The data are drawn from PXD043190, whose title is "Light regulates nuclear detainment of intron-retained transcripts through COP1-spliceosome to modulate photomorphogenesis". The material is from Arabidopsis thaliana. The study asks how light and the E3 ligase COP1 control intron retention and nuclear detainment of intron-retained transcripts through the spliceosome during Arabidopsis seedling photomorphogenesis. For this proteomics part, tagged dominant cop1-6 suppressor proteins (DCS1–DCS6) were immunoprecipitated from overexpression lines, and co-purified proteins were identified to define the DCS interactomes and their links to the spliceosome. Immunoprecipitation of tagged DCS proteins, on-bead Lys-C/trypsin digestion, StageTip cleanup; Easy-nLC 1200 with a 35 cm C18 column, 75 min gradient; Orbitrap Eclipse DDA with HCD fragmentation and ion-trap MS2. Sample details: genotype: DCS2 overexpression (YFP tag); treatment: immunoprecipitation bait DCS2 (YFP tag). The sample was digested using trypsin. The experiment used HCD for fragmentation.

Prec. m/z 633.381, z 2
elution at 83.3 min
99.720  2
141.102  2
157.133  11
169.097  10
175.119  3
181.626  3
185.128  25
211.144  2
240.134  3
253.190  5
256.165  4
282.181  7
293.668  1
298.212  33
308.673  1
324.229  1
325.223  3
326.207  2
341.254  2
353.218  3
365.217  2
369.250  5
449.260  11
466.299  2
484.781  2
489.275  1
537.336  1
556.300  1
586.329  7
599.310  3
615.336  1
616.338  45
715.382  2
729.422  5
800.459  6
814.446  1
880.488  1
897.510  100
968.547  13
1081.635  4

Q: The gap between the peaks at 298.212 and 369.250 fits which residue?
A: Subtraction gives 71.038, which matches the residue mass of alanine (A) (71.037).

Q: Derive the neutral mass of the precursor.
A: 1264.747 Da; that is (m/z − 1.00728) times 2.

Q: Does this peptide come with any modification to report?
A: No modification to report.

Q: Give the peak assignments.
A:
* 175.119 = y1
* 616.338 = y6
* 308.673 = y6^2
* 729.422 = y7
* 365.217 = y7^2
* 800.459 = y8
* 897.510 = y9
* 449.260 = y9^2
* 968.547 = y10
* 484.781 = y10^2
* 1081.635 = y11
* 185.128 = b2
* 298.212 = b3
* 369.250 = b4
* 466.299 = b5
* 537.336 = b6
* 599.310 = y6-NH3
* 880.488 = y9-NH3
* 157.133 = a2
* 341.254 = a4
* 141.102 = AP-CO internal
* 169.097 = AP internal
* 211.144 = IP internal
* 240.134 = APA internal
* 282.181 = LAP internal
* 353.218 = LAPA internal

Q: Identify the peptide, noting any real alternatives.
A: ALLAPAIPSVSAR (confidence 99%)